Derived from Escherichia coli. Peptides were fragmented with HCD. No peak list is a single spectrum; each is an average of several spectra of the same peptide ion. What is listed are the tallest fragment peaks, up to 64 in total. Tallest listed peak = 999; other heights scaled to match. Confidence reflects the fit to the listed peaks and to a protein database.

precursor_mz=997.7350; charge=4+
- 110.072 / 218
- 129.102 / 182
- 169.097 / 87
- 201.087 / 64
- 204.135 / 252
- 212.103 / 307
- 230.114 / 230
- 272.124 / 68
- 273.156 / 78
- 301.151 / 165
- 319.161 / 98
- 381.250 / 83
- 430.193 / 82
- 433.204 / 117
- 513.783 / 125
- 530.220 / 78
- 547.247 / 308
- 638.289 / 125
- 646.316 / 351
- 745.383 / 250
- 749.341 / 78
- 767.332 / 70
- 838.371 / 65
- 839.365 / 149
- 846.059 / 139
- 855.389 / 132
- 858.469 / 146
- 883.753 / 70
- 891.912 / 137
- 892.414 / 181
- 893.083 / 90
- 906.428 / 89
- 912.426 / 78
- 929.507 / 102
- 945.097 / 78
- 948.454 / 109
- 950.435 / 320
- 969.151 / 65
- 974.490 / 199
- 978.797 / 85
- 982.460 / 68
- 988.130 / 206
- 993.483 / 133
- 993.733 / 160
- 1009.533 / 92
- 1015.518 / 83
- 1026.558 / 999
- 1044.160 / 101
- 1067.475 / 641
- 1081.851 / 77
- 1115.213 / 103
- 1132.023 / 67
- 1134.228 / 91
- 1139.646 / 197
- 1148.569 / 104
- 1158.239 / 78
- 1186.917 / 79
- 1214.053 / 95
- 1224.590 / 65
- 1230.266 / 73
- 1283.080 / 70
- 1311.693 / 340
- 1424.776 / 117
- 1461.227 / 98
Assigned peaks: 204.14 [y2 +GK] | 319.16 [y3 +D] | 433.20 [y4 +N] | 547.25 [y5 +N] | 646.32 [y6 +V] | 745.38 [y7 +V] | 858.47 [y8 +L] | 929.51 [y9 +A] | 1026.56 [y10 +P] | 513.78 [y10 2+] | 1139.65 [y11 +L] | 1311.69 [y13 +GD] | 1424.78 [y14 +L] | 1015.52 [y21 2+] | 1148.57 [y23 2+ +HE] | 1461.23 [y29 2+] | 974.49 [y29 3+] | 1115.21 [y33 3+] | 1134.23 [y34 3+ +G] | 1186.92 [y36 3+ +SA] | 230.11 [b3 +ASA] | 301.15 [b4 +A] | 430.19 [b5 +E] | 839.37 [b10] | 1067.48 [b12 +LD] | 1214.05 [b26 2+] | 855.39 [b27 3+ +H] | 893.08 [b28 3+ +L] | 950.44 [b30 3+ +GD] | 988.13 [b31 3+ +L] | 1044.16 [b33 3+ +PA] | 1081.85 [b34 3+ +L] | 129.10 [y1-H2O] | 530.22 [y5-NH3] | 1009.53 [y10-NH3] | 212.10 [b3-H2O] | 638.29 [b14-NH3 2+] | 906.43 [b19-H2O 2+] | 273.16 [a4] | 993.48 [prec-NH3 4+] | 169.10 [internal PA] | 201.09 [internal AE] | 272.12 [internal AAE] | 381.25 [internal PALV] | 110.07 [imm. H] | 993.73 [prec-NH3 4+ M+1]
ID: ASAAESAGGHLDPQNTGKHEGPEGAGHLGDLPALVVNNDGK (very strong, 99%)
Modified residues: none | Calculated monoisotopic mass: 3986.9107 Da | Bond coverage: 22 of 40 | Taxon: Escherichia coli